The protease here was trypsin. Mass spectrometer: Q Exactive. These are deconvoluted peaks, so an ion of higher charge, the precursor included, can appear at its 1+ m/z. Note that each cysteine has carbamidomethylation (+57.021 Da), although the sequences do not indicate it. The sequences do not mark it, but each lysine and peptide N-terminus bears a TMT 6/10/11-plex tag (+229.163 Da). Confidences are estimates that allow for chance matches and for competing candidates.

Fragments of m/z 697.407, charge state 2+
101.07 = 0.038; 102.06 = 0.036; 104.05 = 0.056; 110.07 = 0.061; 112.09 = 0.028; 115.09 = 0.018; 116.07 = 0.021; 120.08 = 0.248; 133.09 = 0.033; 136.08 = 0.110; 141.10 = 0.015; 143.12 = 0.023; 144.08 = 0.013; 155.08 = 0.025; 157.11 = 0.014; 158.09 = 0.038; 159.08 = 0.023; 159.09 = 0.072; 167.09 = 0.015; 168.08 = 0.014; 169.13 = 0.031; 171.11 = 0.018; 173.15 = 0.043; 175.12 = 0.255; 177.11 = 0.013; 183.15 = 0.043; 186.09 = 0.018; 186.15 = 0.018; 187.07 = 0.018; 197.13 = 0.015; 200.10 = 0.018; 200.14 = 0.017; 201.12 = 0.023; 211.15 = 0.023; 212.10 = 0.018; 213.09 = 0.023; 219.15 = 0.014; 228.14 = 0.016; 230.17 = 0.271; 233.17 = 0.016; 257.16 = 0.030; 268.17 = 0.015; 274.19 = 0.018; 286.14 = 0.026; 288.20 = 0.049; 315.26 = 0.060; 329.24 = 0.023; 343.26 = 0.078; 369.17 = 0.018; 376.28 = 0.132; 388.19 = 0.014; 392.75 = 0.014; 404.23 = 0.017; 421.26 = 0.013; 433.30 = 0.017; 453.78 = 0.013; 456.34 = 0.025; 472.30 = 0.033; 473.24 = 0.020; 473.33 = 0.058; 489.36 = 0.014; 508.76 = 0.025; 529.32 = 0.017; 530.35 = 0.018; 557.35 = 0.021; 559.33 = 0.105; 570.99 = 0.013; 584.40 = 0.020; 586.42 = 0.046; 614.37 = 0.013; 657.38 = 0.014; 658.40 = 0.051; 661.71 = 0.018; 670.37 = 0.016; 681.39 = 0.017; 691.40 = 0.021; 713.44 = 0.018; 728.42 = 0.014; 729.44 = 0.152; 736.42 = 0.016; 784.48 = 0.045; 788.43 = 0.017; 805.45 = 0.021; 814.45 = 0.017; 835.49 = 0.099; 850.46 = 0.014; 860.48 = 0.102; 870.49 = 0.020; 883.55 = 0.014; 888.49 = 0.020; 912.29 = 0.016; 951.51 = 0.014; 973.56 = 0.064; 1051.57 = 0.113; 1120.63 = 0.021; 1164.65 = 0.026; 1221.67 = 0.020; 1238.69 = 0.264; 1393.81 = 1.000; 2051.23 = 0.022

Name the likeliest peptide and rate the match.
ITDVAMLFVR (prob. 99%)

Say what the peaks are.
ion	m/z
y1	175.12
y2	274.19
y3	421.26
y6	736.42
y7	835.49
y9	1051.57
b1	343.26
b3	559.33
b4	658.40
b5	729.44
b6	860.48
b7	973.56
b8	1120.63
y1-H2O	157.11
y1-NH3	158.09
y2-NH3	257.16
y3-NH3	404.23
a1	315.26
precursor	1393.81
imm M	104.05
imm R-NH3	112.09
imm F	120.08
whole tag	230.17

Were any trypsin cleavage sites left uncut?
No, none.

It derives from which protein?
Acetylornithine deacetylase/Succinyl-diaminopimelate desuccinylase or related deacylase (H16_A1465, Q0KBM1), residues 374 to 383.

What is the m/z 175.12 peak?
Ion y1 is the peak at m/z 175.12: the last residue (R), charge 1+.

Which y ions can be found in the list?
y1, y2, y3, y6, y7 and y9.